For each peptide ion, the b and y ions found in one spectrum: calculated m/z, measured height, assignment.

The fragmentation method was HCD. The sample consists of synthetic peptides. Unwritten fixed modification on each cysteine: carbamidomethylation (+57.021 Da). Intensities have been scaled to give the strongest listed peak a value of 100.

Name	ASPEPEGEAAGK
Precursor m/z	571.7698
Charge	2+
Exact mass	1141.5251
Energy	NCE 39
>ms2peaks
• 758.368,100 <y8>
• 379.688,33 <y8²⁺>
• 532.273,27 <y6>
• 346.208,18 <y4>
• 661.315,14 <y7>
• 204.134,12 <y2>
• 275.171,10 <y3>
• 159.076,6 <b2>
• 887.411,6 <y9>
• 147.113,4 <y1>
• 385.172,4 <b4>
• 984.463,4 <y10>
• 475.251,3 <y5>
• 492.735,3 <y10²⁺>
• 256.129,1 <b3>
$$$$

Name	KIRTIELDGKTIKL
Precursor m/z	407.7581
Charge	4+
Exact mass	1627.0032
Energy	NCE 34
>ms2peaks
• 260.197,100 <y2>
• 132.102,54 <y1>
• 187.144,38 <y3²⁺>
• 474.329,35 <y4>
• 330.226,27 <y6²⁺>
• 371.235,27 <b6²⁺>
• 741.462,27 <b6>
• 242.186,23 <b2>
• 373.281,15 <y3>
• 628.372,12 <b11²⁺>
• 693.919,12 <y12²⁺>
• 774.472,12 <y7>
• 1026.594,12 <b9>
• 167.117,8 <b4³⁺>
• 387.740,8 <y7²⁺>
• 427.777,8 <b7²⁺>
• 485.290,8 <b8²⁺>
• 500.643,8 <y13³⁺>
• 612.419,8 <b5>
• 659.445,8 <y6>
• 684.914,8 <b12²⁺>
• 513.801,4 <b9²⁺>
• 854.546,4 <b7>
• 969.573,4 <b8>
$$$$

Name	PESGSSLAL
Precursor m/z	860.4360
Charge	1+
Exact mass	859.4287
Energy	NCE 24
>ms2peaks
• 729.341,100 <b8>
• 658.304,77 <b7>
• 458.188,28 <b5>
• 545.220,22 <b6>
• 634.341,21 <y7>
• 314.135,14 <b3>
• 227.103,9 <b2>
• 371.156,8 <b4>
• 547.309,4 <y6>
• 763.383,3 <y8>
• 490.287,1 <y5>
$$$$

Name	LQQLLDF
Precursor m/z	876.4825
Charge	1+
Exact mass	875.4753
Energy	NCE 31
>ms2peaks
• 242.150,100 <b2>
• 370.208,99 <b3>
• 483.293,37 <b4>
• 281.113,8 <y2>
• 596.377,6 <b5>
• 635.340,3 <y5>
$$$$

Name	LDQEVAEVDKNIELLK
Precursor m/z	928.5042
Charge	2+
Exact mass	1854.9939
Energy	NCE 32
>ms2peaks
• 1271.721,100 <y11>
• 357.177,63 <b3>
• 486.219,62 <b4>
• 1200.683,41 <y10>
• 1071.641,39 <y9>
• 972.572,36 <y8>
• 1370.789,33 <y12>
• 260.197,29 <y2>
• 229.118,25 <b2>
• 147.113,23 <y1>
• 857.545,23 <y7>
• 585.288,19 <b5>
• 729.451,17 <y6>
• 814.449,17 <y14²⁺>
• 502.324,16 <y4>
• 656.325,16 <b6>
• 373.281,15 <y3>
• 685.898,15 <y12²⁺>
• 1499.832,15 <y13>
• 871.962,14 <y15²⁺>
• 1241.601,14 <b11>
• 1483.728,13 <b13>
• 785.368,11 <b7>
• 884.436,10 <b8>
• 636.364,9 <y11²⁺>
• 615.408,8 <y5>
• 621.304,8 <b11²⁺>
• 1127.558,7 <b10>
• 1354.685,7 <b12>
• 1596.812,7 <b14>
• 742.367,6 <b13²⁺>
• 750.419,6 <y13²⁺>
• 600.845,4 <y10²⁺>
$$$$

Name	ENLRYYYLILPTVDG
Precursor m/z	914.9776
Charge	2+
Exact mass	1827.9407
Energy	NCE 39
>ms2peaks
• 1115.552,100 <b8>
• 1228.636,72 <b9>
• 1002.468,52 <b7>
• 488.235,48 <y5>
• 1341.720,29 <b10>
• 191.066,20 <y2>
• 290.135,19 <y3>
• 839.405,18 <b6>
• 513.278,16 <b4>
• 244.093,9 <b2>
• 601.319,8 <y6>
• 676.341,5 <b5>
• 391.182,4 <y4>
$$$$

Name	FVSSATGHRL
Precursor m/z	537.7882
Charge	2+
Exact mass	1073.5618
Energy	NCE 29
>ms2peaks
• 828.432,100 <y8>
• 247.144,36 <b2>
• 414.720,28 <y8²⁺>
• 583.331,21 <y5>
• 654.368,21 <y6>
• 741.400,19 <y7>
• 464.254,18 <y9²⁺>
• 482.283,15 <y4>
• 472.241,9 <b9²⁺>
• 334.176,8 <b3>
• 371.204,4 <y7²⁺>
• 927.501,4 <y9>
• 288.203,3 <y2>
• 425.262,3 <y3>
• 132.102,2 <y1>
• 327.688,2 <y6²⁺>
• 421.208,2 <b4>
$$$$